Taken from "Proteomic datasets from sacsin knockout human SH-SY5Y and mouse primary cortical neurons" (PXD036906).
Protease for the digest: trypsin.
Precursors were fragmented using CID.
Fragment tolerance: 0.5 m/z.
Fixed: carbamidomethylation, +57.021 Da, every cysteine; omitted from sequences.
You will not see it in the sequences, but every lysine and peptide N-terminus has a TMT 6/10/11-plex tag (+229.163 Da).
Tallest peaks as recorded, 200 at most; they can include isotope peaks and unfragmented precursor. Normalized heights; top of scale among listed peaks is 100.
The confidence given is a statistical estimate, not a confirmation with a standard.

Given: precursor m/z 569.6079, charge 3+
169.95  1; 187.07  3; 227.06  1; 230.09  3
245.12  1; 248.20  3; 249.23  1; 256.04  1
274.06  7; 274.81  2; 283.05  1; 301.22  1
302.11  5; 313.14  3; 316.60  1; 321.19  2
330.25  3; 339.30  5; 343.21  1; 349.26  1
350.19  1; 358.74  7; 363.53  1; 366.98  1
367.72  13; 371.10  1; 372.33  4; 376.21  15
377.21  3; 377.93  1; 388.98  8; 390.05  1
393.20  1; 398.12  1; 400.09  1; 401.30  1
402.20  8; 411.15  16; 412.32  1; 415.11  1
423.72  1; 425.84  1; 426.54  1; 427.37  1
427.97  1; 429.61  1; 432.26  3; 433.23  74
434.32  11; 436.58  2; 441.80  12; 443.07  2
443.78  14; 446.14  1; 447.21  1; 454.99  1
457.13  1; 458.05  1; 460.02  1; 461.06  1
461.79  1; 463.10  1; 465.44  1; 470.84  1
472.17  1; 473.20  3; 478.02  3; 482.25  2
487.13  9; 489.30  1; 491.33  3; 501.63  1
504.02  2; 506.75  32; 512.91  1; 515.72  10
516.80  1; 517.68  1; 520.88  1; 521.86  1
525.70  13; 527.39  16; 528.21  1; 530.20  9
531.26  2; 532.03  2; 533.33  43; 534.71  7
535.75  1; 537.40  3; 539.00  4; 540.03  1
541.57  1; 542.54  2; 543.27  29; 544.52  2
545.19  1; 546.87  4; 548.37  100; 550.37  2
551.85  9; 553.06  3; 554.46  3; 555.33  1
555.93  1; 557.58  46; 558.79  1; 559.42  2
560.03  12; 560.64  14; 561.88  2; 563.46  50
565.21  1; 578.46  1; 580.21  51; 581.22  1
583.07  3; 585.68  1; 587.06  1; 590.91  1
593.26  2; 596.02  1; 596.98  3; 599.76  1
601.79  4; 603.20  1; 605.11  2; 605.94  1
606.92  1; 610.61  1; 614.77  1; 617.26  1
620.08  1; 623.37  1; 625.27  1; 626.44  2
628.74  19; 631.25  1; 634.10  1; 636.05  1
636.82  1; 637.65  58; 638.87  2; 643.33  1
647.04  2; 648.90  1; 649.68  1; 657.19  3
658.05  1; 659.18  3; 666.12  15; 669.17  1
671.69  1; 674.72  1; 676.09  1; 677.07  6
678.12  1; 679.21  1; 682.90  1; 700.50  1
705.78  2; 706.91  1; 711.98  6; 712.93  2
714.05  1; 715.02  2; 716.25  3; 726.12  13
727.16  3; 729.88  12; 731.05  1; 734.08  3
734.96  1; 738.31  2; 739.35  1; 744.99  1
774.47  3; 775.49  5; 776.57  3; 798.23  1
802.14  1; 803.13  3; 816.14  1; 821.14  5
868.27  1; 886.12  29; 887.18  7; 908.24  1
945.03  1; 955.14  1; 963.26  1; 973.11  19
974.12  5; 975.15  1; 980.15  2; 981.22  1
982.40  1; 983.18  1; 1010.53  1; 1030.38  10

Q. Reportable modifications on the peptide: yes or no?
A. Nope.

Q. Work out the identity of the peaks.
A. y3 548.37, y2 433.23, b9 2+ or y9 2+ 637.65, b8 2+ 580.21, b7-H2O 2+ 506.75, b5 886.12, y6 2+ 411.15, b10 2+ or y10 2+ 666.12, y1 376.21, b5 2+ 443.78, y5 2+ 367.72, b4 726.12, b7 2+ 515.72, b7 1030.38, b6 2+ 487.13, y3-H2O 530.20, b5 isotope 887.18, y7 2+ 491.33, b4 isotope 727.16, y3-H2O isotope 531.26

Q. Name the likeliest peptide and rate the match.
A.
  FGEYCSGEDGK 99%